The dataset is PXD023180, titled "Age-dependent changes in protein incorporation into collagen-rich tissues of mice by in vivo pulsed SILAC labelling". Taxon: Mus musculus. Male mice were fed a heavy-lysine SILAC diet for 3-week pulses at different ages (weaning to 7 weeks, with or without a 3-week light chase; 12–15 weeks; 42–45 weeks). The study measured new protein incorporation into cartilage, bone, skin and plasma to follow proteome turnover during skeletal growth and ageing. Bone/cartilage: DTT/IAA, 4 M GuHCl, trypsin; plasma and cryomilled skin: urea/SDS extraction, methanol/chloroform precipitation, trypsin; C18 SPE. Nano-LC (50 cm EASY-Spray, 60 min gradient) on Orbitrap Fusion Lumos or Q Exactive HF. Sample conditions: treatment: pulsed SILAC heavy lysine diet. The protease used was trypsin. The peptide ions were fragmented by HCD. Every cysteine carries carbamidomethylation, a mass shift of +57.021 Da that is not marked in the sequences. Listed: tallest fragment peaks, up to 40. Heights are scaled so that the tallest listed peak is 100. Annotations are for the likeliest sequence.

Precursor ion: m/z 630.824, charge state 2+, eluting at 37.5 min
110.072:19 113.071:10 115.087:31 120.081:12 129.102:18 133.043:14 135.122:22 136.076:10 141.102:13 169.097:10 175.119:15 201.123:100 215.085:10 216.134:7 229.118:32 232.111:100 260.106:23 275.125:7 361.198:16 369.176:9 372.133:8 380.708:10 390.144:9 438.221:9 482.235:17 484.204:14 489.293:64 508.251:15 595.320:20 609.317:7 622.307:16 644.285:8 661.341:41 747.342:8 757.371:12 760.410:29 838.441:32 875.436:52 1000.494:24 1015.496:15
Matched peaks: {"129.102": "y(1)-H2O", "201.123": "a(2)", "229.118": "b(2)", "369.176": "b(3)-NH3", "380.708": "y(6)++", "438.221": "y(7)++", "484.204": "b(4)-NH3", "489.293": "y(3)", "508.251": "y(8)-NH3++", "622.307": "prec-NH3++", "661.341": "y(5)", "760.410": "y(6)", "875.436": "y(7)", "1015.496": "y(8)-NH3"}
Candidate peptides:
1. DLR[Deamidated]DVGDWRK (prob. 90%)
Mods: citrullination on R3 | Monoisotopic mass: 1259.6258 Da | Explained intensity: 48% | Backbone bonds with an ion: 5 of 9 | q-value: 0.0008 | Species: Mus musculus | Order not fixed by the main ion series: D1-L2, G6-D7, W8-K10